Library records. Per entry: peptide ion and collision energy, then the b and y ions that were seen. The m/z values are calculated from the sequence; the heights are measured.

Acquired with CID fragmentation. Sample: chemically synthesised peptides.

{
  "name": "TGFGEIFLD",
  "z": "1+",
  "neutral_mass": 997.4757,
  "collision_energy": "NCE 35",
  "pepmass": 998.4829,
  "peaks": [[306.145, 2.0, "b3"], [394.197, 2.0, "y3"], [492.209, 6.0, "b5"], [507.281, 3.0, "y4"], [605.293, 28.0, "b6"], [693.345, 2.0, "y6"], [752.361, 46.0, "b7"], [840.414, 4.0, "y7"], [865.445, 100.0, "b8"], [897.435, 2.0, "y8"]]
}

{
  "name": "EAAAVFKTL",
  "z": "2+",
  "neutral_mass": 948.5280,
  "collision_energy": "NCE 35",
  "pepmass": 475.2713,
  "peaks": [[201.087, 6.7, "b2"], [233.150, 15.0, "y2"], [272.124, 1.7, "b3"], [304.194, 1.7, "y5++"], [339.713, 20.0, "y6++"], [343.161, 6.7, "b4"], [359.200, 3.3, "b7++"], [361.245, 10.0, "y3"], [375.231, 3.3, "y7++"], [409.724, 100.0, "b8++"], [410.750, 51.7, "y8++"], [442.230, 15.0, "b5"], [589.298, 3.3, "b6"], [818.441, 71.7, "b8"], [820.493, 3.3, "y8"]]
}

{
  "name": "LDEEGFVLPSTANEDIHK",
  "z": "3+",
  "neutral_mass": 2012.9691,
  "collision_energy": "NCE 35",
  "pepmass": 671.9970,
  "peaks": [[199.132, 1.0, "y3++"], [229.118, 10.0, "b2"], [284.172, 2.0, "y2"], [358.161, 7.0, "b3"], [378.188, 1.0, "y6++"], [397.256, 4.0, "y3"], [464.230, 2.0, "y8++"], [487.203, 14.0, "b4"], [507.746, 5.0, "y9++"], [512.283, 3.0, "y4"], [544.225, 12.0, "b5"], [556.273, 52.0, "y10++"], [612.815, 63.0, "y11++"], [641.325, 15.0, "y5"], [662.349, 61.0, "y12++"], [691.293, 7.0, "b6"], [735.883, 36.0, "y13++"], [755.368, 9.0, "y6"], [764.394, 100.0, "y14++"], [790.362, 13.0, "b7"], [826.405, 4.0, "y7"], [828.915, 48.0, "y15++"], [893.436, 99.0, "y16++"], [903.446, 9.0, "b8"], [927.453, 3.0, "y8"], [934.439, 4.0, "b17++"], [950.950, 35.0, "y17++"], [1000.499, 1.0, "b9"], [1014.485, 2.0, "y9"], [1111.538, 20.0, "y10"], [1224.622, 2.0, "y11"]]
}

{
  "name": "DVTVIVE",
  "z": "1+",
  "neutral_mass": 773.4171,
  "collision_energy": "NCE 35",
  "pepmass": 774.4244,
  "peaks": [[316.150, 3.0, "b3"], [360.213, 4.0, "y3"], [415.219, 31.0, "b4"], [459.281, 3.0, "y4"], [528.303, 88.0, "b5"], [560.329, 5.0, "y5"], [627.371, 100.0, "b6"]]
}

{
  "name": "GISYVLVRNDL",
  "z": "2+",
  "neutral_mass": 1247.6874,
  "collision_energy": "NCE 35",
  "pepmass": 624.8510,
  "peaks": [[247.129, 7.0, "y2"], [258.145, 3.0, "b3"], [361.172, 19.0, "y3"], [414.751, 2.0, "y7++"], [421.208, 8.0, "b4"], [444.769, 6.0, "b8++"], [496.282, 6.0, "y8++"], [517.273, 95.0, "y4"], [520.277, 34.0, "b5"], [539.798, 24.0, "y9++"], [559.304, 97.0, "b10++"], [596.340, 74.0, "y10++"], [616.341, 100.0, "y5"], [633.361, 15.0, "b6"], [729.425, 76.0, "y6"], [732.429, 63.0, "b7"], [828.494, 31.0, "y7"], [888.530, 61.0, "b8"], [991.557, 10.0, "y8"], [1002.573, 19.0, "b9"], [1078.589, 15.0, "y9"], [1117.600, 10.0, "b10"]]
}

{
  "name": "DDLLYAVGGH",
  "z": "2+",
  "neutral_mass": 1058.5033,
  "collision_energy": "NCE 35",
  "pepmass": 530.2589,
  "peaks": [[156.077, 2.0, "y1"], [213.098, 5.0, "y2"], [231.061, 5.0, "b2"], [270.120, 20.0, "y3"], [302.148, 4.0, "y6++"], [344.145, 35.0, "b3"], [358.690, 3.0, "y7++"], [369.188, 20.0, "y4"], [415.232, 14.0, "y8++"], [440.225, 49.0, "y5"], [457.229, 52.0, "b4"], [472.745, 22.0, "y9++"], [603.289, 100.0, "y6"], [620.293, 28.0, "b5"], [691.330, 16.0, "b6"], [716.373, 32.0, "y7"], [790.398, 34.0, "b7"], [829.457, 9.0, "y8"], [847.420, 9.0, "b8"], [904.441, 2.0, "b9"]]
}

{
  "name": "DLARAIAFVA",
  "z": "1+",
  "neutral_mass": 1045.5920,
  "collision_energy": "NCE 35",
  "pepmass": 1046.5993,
  "peaks": [[456.257, 3.0, "b4"], [527.294, 1.0, "b5"], [640.378, 3.0, "b6"], [711.415, 2.0, "b7"], [747.451, 2.0, "y7"], [818.488, 5.0, "y8"], [858.483, 10.0, "b8"], [931.572, 100.0, "y9"], [957.552, 21.0, "b9"]]
}

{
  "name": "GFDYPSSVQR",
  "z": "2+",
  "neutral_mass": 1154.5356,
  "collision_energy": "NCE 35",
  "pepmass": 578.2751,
  "peaks": [[175.119, 1.0, "y1"], [205.097, 4.0, "b2"], [303.178, 4.0, "y2"], [320.124, 19.0, "b3"], [337.185, 5.0, "y6++"], [402.246, 2.0, "y3"], [418.717, 7.0, "y7++"], [476.230, 4.0, "y8++"], [483.187, 33.0, "b4"], [489.278, 3.0, "y4"], [667.272, 1.0, "b6"], [673.363, 100.0, "y6"], [754.304, 1.0, "b7"], [836.426, 12.0, "y7"], [853.373, 3.0, "b8"], [951.453, 12.0, "y8"], [981.431, 4.0, "b9"]]
}

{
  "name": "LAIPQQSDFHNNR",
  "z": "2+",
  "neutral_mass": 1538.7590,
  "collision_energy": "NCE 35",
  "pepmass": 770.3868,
  "peaks": [[403.205, 2.0, "y3"], [540.264, 3.0, "y4"], [621.784, 100.0, "y10++"], [678.326, 13.0, "y11++"], [687.332, 5.0, "y5"], [738.414, 2.0, "b7"], [802.359, 2.0, "y6"], [889.391, 4.0, "y7"], [1000.510, 1.0, "b9"], [1017.450, 4.0, "y8"], [1137.569, 1.0, "b10"], [1242.561, 10.0, "y10"]]
}

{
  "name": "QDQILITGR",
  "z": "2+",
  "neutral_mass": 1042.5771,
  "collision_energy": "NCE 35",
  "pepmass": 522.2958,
  "peaks": [[232.140, 10.0, "y2"], [244.093, 5.0, "b2"], [333.188, 100.0, "y3"], [372.151, 10.0, "b3"], [446.272, 75.0, "y4"], [485.235, 15.0, "b4"], [559.356, 70.0, "y5"], [598.320, 15.0, "b5"], [672.440, 20.0, "y6"], [711.404, 15.0, "b6"], [800.499, 15.0, "y7"]]
}